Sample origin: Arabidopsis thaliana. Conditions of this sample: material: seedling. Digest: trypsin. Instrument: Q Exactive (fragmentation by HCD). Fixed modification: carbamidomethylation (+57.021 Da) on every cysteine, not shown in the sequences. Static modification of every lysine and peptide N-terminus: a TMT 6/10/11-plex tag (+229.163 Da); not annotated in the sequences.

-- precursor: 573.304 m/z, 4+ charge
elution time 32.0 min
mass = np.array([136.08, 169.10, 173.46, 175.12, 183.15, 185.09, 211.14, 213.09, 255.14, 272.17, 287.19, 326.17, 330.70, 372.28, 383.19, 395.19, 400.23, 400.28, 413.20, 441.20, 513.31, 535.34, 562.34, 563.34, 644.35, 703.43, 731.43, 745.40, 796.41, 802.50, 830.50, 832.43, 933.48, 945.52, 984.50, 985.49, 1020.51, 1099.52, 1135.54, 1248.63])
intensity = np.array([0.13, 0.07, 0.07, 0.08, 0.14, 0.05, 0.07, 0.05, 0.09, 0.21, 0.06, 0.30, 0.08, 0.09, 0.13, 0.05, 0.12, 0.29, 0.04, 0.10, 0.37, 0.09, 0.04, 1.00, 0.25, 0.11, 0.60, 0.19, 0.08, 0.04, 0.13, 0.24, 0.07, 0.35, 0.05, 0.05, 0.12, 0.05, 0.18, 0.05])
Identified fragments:
- y1 +R, 175.12
- y2 +P, 272.17
- y3 +Q, 400.23
- y4 +L, 513.31
- y5 +M, 644.35
- y6 +T, 745.40
- y7 +S, 832.43
- y8 +T, 933.48
- y9 +S, 1020.51
- y10 +D, 1135.54
- y11 +L, 1248.63
- b1 +G, 287.19
- b2 +I, 400.28
- b3 +Y, 563.34
- b5 +PA, 731.43
- b6 +V, 830.50
- b7 +D, 945.52
- y2-NH3, 255.14
- a2, 372.28
- a3, 535.34
- a5, 703.43
- a6, 802.50
- int(PA), 169.10
- int(PL-CO), 183.15
- int(DP-CO), 185.09
- int(PL), 211.14
- int(DP), 213.09
- int(DPL), 326.17
- int(PAVD), 383.19
- int(PLDS), 413.20
- int(DPLD), 441.20
- immonium Y, 136.08
Best hit: GIYPAVDPLDSTSTMLQPR
Est. probability: 99%
Other contenders: nothing close
Modified residues: only the fixed ones | Formula: C98[13C]4H165N24[15N]O32S | Calculated monoisotopic mass: 2289.1878 Da | Intensity explained: 92% | Bond coverage: 17 of 18 | Order taken from the database: P4-A5